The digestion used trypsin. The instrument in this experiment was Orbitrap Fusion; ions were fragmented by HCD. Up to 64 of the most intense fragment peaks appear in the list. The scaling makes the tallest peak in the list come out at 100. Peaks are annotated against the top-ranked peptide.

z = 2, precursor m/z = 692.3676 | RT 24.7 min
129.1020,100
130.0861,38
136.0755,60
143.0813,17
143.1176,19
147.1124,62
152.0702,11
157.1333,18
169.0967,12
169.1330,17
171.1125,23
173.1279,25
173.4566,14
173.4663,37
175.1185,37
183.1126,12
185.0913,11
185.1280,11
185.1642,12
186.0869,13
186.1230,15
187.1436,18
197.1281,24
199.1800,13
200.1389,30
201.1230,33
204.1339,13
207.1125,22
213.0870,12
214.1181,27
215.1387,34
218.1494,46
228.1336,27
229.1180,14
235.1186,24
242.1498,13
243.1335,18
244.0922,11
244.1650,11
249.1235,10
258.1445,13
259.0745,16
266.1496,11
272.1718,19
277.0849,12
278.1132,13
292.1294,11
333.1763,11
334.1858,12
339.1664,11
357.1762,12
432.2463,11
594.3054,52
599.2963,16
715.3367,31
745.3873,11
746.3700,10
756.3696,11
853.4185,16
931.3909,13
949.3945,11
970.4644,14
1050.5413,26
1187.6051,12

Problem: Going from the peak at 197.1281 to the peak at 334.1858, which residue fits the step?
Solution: The observed gap, 137.0577, agrees with the residue mass of histidine (H), 137.0589.

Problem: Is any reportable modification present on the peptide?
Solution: No reportable modification.

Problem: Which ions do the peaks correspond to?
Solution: 129.10 = y1-H2O; 130.09 = y1-NH3; 136.08 = immonium Y; 147.11 = y1; 169.13 = a2; 197.13 = b2; 200.14 = y2-H2O; 201.12 = y2-NH3; 218.15 = y2; 333.18 = y3; 334.19 = b3; 432.25 = y4; 594.31 = y11++; 853.42 = b8; 1050.54 = y10; 1187.61 = y11

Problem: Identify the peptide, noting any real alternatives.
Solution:
* VPHGEYGIVVDAK [near certain]

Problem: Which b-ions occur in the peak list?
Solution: b2, b3 and b8.

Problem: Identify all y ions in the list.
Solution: y1, y2, y3, y4, y10 and y11.

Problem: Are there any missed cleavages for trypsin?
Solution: There are none.